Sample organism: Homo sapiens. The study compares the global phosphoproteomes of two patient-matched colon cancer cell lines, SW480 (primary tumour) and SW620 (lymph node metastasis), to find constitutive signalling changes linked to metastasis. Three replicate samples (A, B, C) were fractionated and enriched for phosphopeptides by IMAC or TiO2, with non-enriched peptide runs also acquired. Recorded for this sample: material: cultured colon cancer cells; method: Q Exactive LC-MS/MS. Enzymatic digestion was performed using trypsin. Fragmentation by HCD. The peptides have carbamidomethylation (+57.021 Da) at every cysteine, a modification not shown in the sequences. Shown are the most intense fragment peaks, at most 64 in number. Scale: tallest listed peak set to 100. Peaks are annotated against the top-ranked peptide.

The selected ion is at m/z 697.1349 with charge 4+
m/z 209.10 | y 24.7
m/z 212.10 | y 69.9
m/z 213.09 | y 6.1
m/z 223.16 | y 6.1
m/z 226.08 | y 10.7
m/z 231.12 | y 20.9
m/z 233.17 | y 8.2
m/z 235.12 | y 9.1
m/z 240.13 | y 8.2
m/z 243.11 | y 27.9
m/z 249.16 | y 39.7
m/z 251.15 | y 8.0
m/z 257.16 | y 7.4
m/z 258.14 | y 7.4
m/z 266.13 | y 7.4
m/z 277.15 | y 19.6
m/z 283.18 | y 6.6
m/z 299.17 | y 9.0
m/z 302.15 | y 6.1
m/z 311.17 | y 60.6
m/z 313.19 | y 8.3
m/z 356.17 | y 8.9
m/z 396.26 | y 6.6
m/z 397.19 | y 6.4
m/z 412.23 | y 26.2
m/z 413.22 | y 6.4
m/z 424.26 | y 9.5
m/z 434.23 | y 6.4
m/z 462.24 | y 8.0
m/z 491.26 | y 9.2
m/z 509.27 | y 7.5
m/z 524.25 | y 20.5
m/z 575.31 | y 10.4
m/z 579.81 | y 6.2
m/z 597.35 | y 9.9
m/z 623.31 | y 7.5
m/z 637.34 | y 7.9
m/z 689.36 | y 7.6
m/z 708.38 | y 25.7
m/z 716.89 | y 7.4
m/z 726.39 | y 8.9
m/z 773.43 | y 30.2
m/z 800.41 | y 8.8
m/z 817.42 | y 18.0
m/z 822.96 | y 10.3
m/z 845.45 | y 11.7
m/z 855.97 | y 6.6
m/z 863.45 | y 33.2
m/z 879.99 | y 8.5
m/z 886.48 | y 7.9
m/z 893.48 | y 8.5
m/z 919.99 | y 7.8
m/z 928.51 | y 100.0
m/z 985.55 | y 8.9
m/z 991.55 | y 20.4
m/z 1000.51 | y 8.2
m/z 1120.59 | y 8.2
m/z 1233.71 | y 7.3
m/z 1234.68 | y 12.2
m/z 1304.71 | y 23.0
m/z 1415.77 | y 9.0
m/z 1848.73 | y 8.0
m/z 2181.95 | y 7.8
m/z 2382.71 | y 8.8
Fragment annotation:
mz,ion
928.51,y16^2+
212.10,internal PN
311.17,internal PNV
249.16,a2
863.45,y7
773.43,y13^2+
243.11,internal NQ
412.23,y3
708.38,y6-18
1304.71,y11
524.25,internal EKHE
991.55,y8
277.15,b2
817.42,b7
845.45,y7-18
575.31,b5
822.96,y14^2+
597.35,y5
424.26,internal LPNV
299.17,internal QGI
726.39,y6
879.99,y15^2+
313.19,internal IQA
1120.59,y9
462.24,b4
919.99,y16-17^2+
689.36,b6
258.14,y2-17
716.89,y12^2+
257.16,y2-18
266.13,internal HQ
First choice: LYQGINQLPNVIQALEKHEGKHQK (confident)
PTMs: none
Formula: C124H201N37O36
Matched intensity: 70%
Bonds covered: 17 of 23
Protein match: DNA mismatch repair protein Msh2 (MSH2, P43246)
Organism: Homo sapiens
Observed mass: 2784.510 Da